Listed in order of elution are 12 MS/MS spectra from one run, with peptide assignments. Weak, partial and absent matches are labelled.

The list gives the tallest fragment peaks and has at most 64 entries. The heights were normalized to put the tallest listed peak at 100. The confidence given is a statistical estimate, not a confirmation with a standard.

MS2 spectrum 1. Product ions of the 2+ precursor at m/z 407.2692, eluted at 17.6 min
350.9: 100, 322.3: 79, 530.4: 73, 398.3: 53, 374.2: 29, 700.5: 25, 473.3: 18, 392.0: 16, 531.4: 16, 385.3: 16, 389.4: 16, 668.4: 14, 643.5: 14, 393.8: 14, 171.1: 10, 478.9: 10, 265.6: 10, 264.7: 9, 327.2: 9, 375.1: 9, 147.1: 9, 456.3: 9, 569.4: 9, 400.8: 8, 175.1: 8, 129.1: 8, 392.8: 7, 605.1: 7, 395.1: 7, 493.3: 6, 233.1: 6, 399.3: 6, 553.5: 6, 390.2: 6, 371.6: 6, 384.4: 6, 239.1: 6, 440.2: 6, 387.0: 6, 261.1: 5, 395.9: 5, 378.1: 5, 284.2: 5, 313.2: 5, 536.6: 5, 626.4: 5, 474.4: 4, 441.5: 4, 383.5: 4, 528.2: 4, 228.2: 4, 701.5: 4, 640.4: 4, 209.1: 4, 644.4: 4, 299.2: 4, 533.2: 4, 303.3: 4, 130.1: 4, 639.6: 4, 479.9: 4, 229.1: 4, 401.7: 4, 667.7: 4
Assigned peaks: 175.1 (y1) | 303.3 (y2) | 374.2 (y3) | 473.3 (y4) | 530.4 (y5) | 265.6 (y5^2+) | 643.5 (y6) | 322.3 (y6^2+) | 700.5 (y7) | 350.9 (y7^2+) | 171.1 (b2) | 284.2 (b3) | 456.3 (y4-NH3) | 493.3 (b6-H2O) | 398.3 (prec-H2O^2+) | 375.1 (y3 M+1) | 474.4 (y4 M+1) | 531.4 (y5 M+1) | 644.4 (y6 M+1) | 701.5 (y7 M+1)
Candidate: IGLGVAKR
Conf.: very strong, 98%
Next best: n/a
Precursor error: +0.8 ppm; Observed mass: 812.524 Da

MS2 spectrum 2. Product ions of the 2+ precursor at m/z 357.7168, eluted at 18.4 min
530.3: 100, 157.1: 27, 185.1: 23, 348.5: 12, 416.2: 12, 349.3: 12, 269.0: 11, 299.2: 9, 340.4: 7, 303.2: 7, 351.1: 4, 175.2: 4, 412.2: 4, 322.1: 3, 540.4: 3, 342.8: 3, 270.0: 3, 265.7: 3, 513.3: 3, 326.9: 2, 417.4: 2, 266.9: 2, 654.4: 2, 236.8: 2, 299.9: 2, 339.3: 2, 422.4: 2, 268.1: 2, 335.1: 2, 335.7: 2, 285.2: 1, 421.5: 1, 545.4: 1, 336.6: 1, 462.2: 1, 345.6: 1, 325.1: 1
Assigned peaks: 175.2 (y1) | 416.2 (y4) | 530.3 (y5) | 265.7 (y5^2+) | 185.1 (b2) | 299.2 (b3) | 540.4 (b6) | 513.3 (y5-NH3) | 157.1 (a2 or y1-H2O) | 348.5 (prec-H2O^2+) | 417.4 (y4 M+1)
Candidate: ALNGAIR
Conf.: moderate, 65%
Next best: n/a
Observed mass: 713.419 Da

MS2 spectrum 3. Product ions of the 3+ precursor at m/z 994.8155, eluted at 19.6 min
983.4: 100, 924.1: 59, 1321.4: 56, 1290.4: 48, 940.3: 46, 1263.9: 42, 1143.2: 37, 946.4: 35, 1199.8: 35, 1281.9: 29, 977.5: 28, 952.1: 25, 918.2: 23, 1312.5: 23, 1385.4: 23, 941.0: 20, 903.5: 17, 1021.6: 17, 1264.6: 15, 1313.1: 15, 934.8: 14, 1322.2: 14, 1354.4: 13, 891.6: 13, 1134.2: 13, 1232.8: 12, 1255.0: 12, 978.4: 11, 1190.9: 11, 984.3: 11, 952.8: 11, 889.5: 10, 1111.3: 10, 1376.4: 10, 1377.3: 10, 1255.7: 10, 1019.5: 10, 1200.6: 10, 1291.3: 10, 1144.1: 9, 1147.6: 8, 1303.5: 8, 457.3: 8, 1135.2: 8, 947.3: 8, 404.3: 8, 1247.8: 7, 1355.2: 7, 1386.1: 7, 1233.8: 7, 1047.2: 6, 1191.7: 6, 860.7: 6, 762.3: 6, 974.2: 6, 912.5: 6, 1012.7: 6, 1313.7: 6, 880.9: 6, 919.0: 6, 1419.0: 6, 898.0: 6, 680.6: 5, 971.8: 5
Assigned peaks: none made
Candidate: unidentified
Observed mass: 2981.425 Da

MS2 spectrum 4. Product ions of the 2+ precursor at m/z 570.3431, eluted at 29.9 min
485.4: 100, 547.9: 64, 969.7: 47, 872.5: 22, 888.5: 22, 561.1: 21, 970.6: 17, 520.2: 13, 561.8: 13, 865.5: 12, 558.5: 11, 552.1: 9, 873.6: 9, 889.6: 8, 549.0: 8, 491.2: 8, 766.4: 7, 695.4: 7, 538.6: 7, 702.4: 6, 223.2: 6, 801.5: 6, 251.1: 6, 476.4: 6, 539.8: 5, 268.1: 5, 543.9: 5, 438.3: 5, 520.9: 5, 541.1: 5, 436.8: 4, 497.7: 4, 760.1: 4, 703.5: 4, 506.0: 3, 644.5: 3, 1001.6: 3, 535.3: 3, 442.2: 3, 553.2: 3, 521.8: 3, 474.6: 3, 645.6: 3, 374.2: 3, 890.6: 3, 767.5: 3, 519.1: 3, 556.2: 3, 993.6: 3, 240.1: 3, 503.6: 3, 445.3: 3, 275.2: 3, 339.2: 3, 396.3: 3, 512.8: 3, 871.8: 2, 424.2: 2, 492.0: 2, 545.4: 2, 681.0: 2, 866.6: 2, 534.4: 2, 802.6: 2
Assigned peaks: none made
Candidate: unidentified
Observed mass: 1138.672 Da

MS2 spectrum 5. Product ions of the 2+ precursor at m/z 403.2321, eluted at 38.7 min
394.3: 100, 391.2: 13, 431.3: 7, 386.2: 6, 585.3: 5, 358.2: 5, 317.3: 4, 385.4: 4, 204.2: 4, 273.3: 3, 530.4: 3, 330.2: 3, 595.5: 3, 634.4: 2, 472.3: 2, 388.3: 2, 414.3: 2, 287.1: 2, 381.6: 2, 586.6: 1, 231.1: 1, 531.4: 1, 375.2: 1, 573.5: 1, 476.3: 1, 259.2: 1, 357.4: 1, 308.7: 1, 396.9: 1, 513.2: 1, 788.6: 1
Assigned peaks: 204.2 (y2) | 317.3 (y3) | 431.3 (y4) | 530.4 (y5) | 358.2 (b3-NH3) | 585.3 (b5-NH3) | 394.3 (prec-H2O^2+) | 531.4 (y5 M+1)
Candidate: QFVNLGK
Conf.: strong, 85%
Next best: n/a
Precursor error: +0.3 ppm; Observed mass: 804.450 Da

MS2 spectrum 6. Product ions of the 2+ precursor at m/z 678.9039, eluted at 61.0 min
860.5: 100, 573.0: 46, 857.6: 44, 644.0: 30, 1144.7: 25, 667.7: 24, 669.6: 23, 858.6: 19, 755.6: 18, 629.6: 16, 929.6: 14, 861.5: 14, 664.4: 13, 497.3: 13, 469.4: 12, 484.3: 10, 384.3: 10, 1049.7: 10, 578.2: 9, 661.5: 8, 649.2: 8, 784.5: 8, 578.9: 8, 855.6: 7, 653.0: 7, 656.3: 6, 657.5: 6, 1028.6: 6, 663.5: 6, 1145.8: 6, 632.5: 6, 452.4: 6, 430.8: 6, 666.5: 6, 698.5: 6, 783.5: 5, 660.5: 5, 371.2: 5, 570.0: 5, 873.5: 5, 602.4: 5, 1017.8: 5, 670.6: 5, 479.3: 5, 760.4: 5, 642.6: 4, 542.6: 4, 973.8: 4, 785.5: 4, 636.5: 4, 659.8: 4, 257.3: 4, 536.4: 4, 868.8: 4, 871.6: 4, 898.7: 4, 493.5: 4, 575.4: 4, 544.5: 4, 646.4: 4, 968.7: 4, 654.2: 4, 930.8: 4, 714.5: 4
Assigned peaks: 536.4 (y5) | 664.4 (y7) | 860.5 (y9) | 430.8 (y9^2+) | 1144.7 (y13) | 573.0 (y13^2+) | 629.6 (y14^2+) | 384.3 (b5) | 497.3 (b6) | 968.7 (b11) | 257.3 (y2-H2O) | 371.2 (y4-H2O) | 646.4 (y7-H2O) | 479.3 (b6-H2O) | 469.4 (a6) | 861.5 (y9 M+1) | 1145.8 (y13 M+1)
Candidate: VIGGGLPVGAFGGKK
Conf.: very strong, 99%
Next best: n/a
Precursor error: +0.5 ppm; Observed mass: 1355.793 Da

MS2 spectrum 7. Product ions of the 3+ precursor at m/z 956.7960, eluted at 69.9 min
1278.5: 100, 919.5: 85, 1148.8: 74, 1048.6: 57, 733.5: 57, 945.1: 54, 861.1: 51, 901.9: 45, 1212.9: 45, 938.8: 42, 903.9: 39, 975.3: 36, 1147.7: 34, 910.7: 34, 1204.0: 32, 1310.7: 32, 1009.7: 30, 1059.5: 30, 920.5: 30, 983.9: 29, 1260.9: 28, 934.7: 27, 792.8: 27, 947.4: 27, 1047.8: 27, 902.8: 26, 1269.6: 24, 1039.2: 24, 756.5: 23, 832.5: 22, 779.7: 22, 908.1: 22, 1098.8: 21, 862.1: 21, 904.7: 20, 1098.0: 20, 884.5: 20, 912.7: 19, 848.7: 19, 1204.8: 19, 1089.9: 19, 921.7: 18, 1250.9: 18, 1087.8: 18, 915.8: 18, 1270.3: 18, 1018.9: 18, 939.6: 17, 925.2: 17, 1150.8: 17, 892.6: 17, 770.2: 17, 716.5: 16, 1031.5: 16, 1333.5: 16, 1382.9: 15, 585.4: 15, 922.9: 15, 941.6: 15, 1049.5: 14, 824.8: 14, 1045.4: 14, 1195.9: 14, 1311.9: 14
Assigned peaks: none made
Candidate: not identified
Observed mass: 2867.366 Da

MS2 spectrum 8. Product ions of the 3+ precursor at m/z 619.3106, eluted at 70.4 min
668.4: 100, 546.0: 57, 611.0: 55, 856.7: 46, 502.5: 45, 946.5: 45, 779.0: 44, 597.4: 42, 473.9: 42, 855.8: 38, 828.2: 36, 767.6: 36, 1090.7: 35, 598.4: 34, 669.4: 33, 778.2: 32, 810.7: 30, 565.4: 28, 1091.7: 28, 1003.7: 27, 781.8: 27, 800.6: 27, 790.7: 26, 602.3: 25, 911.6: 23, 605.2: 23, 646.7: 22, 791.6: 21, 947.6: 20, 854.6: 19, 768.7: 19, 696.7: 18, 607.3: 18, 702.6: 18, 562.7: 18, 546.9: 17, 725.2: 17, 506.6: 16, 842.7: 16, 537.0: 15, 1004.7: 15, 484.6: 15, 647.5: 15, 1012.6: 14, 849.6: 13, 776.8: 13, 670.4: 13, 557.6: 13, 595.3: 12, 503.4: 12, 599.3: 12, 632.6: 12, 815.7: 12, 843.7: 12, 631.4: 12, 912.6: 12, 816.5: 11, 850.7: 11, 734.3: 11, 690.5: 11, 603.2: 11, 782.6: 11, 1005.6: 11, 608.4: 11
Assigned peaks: none made
Candidate: no peptide assigned
Observed mass: 1854.910 Da

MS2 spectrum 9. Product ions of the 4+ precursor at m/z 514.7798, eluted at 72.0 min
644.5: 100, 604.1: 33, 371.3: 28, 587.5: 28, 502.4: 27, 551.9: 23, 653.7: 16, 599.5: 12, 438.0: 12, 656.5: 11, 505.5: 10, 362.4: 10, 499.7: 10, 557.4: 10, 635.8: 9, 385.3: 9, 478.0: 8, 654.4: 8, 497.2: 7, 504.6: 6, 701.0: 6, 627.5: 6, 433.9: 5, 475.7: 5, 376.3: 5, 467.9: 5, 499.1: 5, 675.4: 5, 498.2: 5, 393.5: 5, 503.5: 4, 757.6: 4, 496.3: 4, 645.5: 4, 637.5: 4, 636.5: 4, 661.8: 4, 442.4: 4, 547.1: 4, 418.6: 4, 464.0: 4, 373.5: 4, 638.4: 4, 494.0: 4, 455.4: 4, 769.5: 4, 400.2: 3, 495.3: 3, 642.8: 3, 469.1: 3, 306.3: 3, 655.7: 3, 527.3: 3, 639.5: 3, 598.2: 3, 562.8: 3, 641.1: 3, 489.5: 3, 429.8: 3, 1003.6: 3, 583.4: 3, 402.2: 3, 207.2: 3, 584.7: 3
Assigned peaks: none made
Candidate: unassigned
Observed mass: 2055.090 Da

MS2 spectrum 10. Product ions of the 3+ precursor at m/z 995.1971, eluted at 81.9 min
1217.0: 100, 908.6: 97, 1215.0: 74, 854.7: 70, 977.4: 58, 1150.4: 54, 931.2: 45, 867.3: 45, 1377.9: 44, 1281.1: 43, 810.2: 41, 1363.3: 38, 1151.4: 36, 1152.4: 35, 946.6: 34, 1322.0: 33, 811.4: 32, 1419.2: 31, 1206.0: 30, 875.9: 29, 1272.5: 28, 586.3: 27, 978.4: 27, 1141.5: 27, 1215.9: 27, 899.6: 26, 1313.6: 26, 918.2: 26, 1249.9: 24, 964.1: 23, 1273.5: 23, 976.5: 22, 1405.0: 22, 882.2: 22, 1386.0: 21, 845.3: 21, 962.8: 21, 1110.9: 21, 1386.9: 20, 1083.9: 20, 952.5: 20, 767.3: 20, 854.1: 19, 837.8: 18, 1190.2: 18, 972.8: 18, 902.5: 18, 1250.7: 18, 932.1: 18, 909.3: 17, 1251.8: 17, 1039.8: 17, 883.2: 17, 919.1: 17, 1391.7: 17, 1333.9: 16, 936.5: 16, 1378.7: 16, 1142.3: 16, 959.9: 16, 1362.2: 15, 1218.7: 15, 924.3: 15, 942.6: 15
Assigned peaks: none made
Candidate: unknown
Observed mass: 2982.569 Da

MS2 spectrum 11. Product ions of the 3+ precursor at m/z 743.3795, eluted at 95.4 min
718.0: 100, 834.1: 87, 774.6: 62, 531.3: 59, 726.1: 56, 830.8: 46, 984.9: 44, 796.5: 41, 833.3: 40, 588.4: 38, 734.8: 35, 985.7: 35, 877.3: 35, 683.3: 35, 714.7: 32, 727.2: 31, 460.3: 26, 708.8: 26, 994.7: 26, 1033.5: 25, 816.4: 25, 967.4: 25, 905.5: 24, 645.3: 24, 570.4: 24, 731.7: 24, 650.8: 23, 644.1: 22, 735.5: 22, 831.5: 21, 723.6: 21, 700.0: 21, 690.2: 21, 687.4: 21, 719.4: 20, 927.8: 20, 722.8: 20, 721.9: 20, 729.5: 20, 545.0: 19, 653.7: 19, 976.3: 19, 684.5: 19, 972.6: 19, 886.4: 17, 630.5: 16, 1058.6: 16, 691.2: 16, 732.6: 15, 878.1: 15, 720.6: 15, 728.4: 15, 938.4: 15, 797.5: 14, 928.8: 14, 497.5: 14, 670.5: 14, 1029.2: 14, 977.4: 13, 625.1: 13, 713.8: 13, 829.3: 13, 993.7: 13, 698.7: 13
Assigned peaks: none made
Candidate: not identified
Observed mass: 2227.117 Da

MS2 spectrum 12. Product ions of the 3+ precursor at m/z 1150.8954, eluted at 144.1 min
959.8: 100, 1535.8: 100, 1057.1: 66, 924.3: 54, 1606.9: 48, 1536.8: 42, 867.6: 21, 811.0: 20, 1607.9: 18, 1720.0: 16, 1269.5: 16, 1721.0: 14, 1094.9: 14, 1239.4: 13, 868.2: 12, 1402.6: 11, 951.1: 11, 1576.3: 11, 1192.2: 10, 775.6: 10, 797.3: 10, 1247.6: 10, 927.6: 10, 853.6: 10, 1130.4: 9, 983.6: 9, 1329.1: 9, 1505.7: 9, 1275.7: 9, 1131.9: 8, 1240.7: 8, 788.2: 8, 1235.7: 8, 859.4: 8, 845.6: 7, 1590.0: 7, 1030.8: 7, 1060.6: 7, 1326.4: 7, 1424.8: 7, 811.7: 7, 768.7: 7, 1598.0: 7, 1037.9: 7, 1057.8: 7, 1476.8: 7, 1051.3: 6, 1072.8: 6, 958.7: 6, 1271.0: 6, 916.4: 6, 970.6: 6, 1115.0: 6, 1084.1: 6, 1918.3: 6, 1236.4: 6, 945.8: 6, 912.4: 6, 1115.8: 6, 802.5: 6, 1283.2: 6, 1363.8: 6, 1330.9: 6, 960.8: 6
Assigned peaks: none made
Candidate: none found
Observed mass: 3449.664 Da

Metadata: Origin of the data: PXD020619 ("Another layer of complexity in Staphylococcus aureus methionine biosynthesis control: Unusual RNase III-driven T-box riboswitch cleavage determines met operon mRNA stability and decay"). Derived from Staphylococcus aureus subsp. aureus str. Newman. Recorded for this sample: strain: Newman; material: cells; medium: chemically defined medium without methionine; treatment: methionine addition after methionine deprivation; dose: 10 mM methionine; time: 60 min after methionine addition; method: Orbitrap Elite, label-free. The protease here was trypsin. MS/MS fragmentation: CID. Expect fragment mass errors of up to 0.5 m/z.